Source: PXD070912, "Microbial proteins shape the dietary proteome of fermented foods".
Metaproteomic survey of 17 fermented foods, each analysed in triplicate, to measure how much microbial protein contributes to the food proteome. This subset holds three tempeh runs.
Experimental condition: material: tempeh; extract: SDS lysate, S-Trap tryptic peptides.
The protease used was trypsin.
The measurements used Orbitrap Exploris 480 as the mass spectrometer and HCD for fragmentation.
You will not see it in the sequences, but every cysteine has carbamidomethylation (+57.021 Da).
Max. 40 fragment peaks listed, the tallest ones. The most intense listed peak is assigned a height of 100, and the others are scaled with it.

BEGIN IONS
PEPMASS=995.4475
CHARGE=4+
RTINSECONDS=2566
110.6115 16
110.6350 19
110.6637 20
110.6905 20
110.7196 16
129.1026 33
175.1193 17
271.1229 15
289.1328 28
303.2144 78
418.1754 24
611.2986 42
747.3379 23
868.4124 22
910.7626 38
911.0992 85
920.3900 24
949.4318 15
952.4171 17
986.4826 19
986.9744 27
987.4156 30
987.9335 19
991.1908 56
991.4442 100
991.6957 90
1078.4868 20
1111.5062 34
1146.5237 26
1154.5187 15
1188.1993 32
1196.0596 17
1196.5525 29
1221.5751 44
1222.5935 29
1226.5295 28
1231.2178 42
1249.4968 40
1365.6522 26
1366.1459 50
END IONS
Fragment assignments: precursor-NH3^4 isotope 991.4442, precursor-NH3^4 2nd isotope 991.6957, y22^3 isotope 911.0992, y2 303.2144, precursor-NH3^4 991.1908, y22^2 isotope 1366.1459, y10 1221.5751, y10^2 611.2986, b10 1249.4968, y22^3 910.7626, b8-H2O 987.4156, y19^2 isotope 1196.5525, b2 289.1328, y22^2 1365.6522, y18^2 1146.5237, b3 418.1754, b6 747.3379, y7 868.4124, y1 175.1193, b23^3 952.4171, y19^2 1196.0596, b2-H2O 271.1229
Candidate peptides:
* CKETEVEEEDPELVTCKHQCQQPQQYTEGDKR (confidence 0.90)
Theoretical neutral mass: 3977.7466 Da | Matched intensity: 68% | Backbone bonds with an ion: 11 of 31 | Observed mass: 3977.761 Da | Stretches of unproven order: C1-K2, T4-V6, E7-D10, P11-L13, T15-Q22, Y26-D30